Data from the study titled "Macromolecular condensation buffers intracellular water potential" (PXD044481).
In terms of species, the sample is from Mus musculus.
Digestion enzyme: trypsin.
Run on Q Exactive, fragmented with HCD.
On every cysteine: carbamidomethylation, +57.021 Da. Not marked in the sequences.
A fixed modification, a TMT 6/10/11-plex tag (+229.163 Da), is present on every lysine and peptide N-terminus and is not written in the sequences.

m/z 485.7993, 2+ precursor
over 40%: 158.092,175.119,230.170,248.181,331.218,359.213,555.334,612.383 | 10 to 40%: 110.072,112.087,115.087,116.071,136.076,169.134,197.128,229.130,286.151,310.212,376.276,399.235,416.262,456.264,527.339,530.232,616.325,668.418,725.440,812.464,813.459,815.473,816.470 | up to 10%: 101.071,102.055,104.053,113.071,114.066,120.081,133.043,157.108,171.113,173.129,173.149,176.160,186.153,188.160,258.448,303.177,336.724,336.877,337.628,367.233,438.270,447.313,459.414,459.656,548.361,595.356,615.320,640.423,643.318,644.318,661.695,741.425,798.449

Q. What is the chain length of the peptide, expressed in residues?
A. The peptide is 7 residues long.

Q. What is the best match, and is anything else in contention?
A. EPVIGAR
Probability correct: 0.99

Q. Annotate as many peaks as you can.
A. 175.119 y1, 612.383 y6, 230.170 tag ion, 359.213 b1, 555.334 b3, 331.218 a1, 158.092 y1-NH3, 725.440 b5, 197.128 internal PV, 112.087 Imm-R-NH3, 286.151 y3-NH3, 668.418 b4, 169.134 internal PV-CO, 527.339 a3, 399.235 y4-NH3, 456.264 b2, 310.212 internal PVI, 229.130 y2-NH3, 416.262 y4, 367.233 internal PVIG, 303.177 y3, 595.356 y6-NH3, 102.055 Imm-E, 171.113 internal IG, 640.423 a4, 157.108 y1-H2O, 438.270 internal PVIGA